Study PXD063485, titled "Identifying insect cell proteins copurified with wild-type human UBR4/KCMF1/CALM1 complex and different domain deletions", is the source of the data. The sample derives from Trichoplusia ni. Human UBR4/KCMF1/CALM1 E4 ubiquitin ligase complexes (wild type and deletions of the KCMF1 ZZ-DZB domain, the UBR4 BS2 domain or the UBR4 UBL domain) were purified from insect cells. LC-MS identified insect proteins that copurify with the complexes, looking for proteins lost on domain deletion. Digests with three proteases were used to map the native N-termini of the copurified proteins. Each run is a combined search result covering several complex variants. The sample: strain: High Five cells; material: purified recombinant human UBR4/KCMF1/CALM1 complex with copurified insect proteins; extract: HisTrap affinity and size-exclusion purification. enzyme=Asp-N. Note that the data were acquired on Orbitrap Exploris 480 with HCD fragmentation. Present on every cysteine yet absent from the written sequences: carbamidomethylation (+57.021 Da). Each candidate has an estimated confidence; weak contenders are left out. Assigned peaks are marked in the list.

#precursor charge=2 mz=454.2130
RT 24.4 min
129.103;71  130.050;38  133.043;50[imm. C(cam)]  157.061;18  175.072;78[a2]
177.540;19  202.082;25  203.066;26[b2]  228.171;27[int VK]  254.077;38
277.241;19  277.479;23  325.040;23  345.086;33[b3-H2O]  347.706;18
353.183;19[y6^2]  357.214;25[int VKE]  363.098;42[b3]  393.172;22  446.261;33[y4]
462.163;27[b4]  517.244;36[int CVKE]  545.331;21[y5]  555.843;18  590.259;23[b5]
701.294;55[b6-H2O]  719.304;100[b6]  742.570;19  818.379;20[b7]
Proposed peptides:
1. DSCVKEVA	99%
Modified residues: only the fixed ones | Precursor mass error: -0.3 ppm | Backbone bonds with an ion: 6 of 7 | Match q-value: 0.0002 | Protein match: Xaa-Pro aminopeptidase 3 (LOC113494580, A0A7E5VKQ5) | Position in protein: 489-496 | Organism: Trichoplusia ni | Observed mass: 906.411 Da | Residues whose order the peaks leave open: D1-S2